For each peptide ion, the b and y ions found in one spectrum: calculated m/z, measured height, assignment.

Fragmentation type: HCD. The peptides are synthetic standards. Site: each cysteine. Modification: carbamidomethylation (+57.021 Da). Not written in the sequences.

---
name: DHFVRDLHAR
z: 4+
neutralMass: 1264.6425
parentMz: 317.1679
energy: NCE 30
x: [175.119, 192.111, 246.156, 248.653, 253.093, 289.503, 328.169, 338.526, 383.215, 384.217, 385.683, 433.751, 496.299, 507.286, 611.326, 655.331]
int: [26, 52, 100, 31, 38, 6, 27, 14, 29, 12, 25, 18, 3, 9, 3, 4]
ion: ["y1", "y3++", "y2", "y4++", "b2", "y7+++", "b5++", "y8+++", "y3", "y6++", "b6++", "y7++", "y4", "y8++", "y5", "b5"]

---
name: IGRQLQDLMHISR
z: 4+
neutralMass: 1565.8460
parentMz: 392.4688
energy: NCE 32
x: [175.119, 228.140, 256.651, 262.151, 322.171, 327.214, 375.235, 378.713, 406.225, 436.226, 455.272, 466.254, 485.261, 512.294, 568.357, 643.334, 756.419, 811.442, 871.445]
int: [15, 2, 68, 31, 16, 5, 65, 11, 5, 8, 21, 1, 41, 100, 7, 45, 8, 34, 10]
ion: ["y1", "b4++", "y4++", "y2", "y5++", "b3", "y3", "y6++", "b7++", "y7++", "b4", "y11+++", "y12+++", "y4", "b5", "y5", "y6", "b7", "y7"]

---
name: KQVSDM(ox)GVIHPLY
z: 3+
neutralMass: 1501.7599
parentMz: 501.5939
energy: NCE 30
x: [182.081, 257.161, 279.648, 295.165, 353.165, 356.229, 371.218, 381.676, 392.218, 443.261, 473.247, 529.277, 556.282, 558.288, 604.808, 642.361, 705.324, 741.429, 762.345, 798.451, 861.413, 974.498, 1111.556]
int: [100, 4, 2, 6, 16, 16, 2, 5, 61, 4, 4, 8, 13, 48, 6, 32, 6, 5, 26, 21, 3, 3, 1]
ion: ["y1", "b2", "b5++", "y2", "b6++", "b3", "y6++", "b7++", "y3", "b4", "y8++", "y4", "b10++", "b5", "b11++", "y5", "b6", "y6", "b7", "y7", "b8", "b9", "b10"]

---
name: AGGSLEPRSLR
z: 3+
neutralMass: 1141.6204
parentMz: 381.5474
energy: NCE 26
x: [129.066, 175.119, 186.087, 314.698, 379.219, 435.761, 479.277, 507.788, 536.299]
int: [8, 2, 1, 17, 3, 8, 9, 57, 100]
ion: ["b2", "y1", "b3", "y5++", "y6++", "y7++", "y8++", "y9++", "y10++"]

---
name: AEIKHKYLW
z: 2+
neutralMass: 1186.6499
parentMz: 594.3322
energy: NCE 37
x: [201.087, 205.097, 314.171, 318.181, 354.214, 373.703, 435.745, 437.750, 492.287, 494.292, 579.325, 609.340, 707.420, 746.398, 870.483, 874.493, 983.567, 987.577]
int: [93, 100, 8, 34, 8, 7, 26, 8, 28, 3, 9, 26, 17, 37, 16, 19, 14, 7]
ion: ["b2", "y1", "b3", "y2", "b6++", "y5++", "b7++", "y6++", "b8++", "y7++", "b5", "y4", "b6", "y5", "b7", "y6", "b8", "y7"]